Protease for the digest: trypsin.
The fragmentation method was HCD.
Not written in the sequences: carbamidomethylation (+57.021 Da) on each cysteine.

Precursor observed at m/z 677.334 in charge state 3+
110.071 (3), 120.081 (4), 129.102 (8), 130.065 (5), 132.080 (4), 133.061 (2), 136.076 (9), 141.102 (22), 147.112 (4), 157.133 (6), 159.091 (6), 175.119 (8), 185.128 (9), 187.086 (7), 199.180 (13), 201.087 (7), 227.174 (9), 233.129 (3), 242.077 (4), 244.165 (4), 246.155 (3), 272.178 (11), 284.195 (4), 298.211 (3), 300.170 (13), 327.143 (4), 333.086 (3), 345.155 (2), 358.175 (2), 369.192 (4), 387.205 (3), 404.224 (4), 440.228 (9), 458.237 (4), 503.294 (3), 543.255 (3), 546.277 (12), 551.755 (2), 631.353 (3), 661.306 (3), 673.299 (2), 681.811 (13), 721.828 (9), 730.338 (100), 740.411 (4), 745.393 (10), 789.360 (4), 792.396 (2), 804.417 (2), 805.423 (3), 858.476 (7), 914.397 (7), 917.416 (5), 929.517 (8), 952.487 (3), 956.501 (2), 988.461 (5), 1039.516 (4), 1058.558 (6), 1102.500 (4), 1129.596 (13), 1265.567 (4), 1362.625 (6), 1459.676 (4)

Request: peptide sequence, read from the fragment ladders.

At charge 3+, a precursor m/z of 677.334 gives a neutral mass of 2028.980 Da.

y fragments, read from the C-terminus, starting with one water and one proton (19.018):
y1 175.119: +156.101 = R
y2 246.155: +71.036 = A
y4 546.277: +300.122 = a gap, perhaps H + Y, or N + W
y5 661.306: +115.029 = D
y6 789.360: +128.054 = Q
y7 917.416: +128.056 = Q
y8 988.461: +71.045 = A
y9 1102.500: +114.039 = N
y10 1265.567: +163.067 = Y
y11 1362.625: +97.058 = P
y12 1459.676: +97.051 = P
Remaining mass between the last y ion and MH+: 570.31 = a stretch of undetermined residues

The b ions, taken from the N-terminus, build up from a proton (1.007):
b2 300.170: +299.163 = a gap, perhaps L/I + W
b3 387.205: +87.035 = S
b4 458.237: +71.032 = A

Given the precursor mass, the b ion at 458.237 and the y ion at 1459.676 break bonds that are 113.08 apart: L/I

Putting the steps together: (299.163 Da)SALPPYNAQQD(300.122 Da)AR. This is not a full sequence. Leu and Ile weigh the same, so both are written L.

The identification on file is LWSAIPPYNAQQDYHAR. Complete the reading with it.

299.163 = LW (calculated 299.163)
300.122 = YH (calculated 300.122)
Whole peptide: calculated 2028.981 Da, measured 2028.980.

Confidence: confident, 99%
Peak assignments: y1 +R 175.12, y2 +A 246.16, y4 +YH 546.28, y5 +D 661.31, y6 +Q 789.36, y7 +Q 917.42, y8 +A 988.46, y9 +N 1102.50, y9(2+) 551.76, y10 +Y 1265.57, y11 +P 1362.63, y11(2+) 681.81, y12 +P 1459.68, y12(2+) 730.34, b2 +LW 300.17, b3 +S 387.21, b4 +A 458.24, y11-17(2+) 673.30, y12-17(2+) 721.83, b3-18 369.19, b4-18 440.23, a2 272.18, internal AI-28 157.13, internal AI 185.13, internal WSA-18 327.14, internal WSA 345.16, internal PPY 358.18, internal PPYNA 543.26, imm H 110.07, imm Y 136.08, imm W 159.09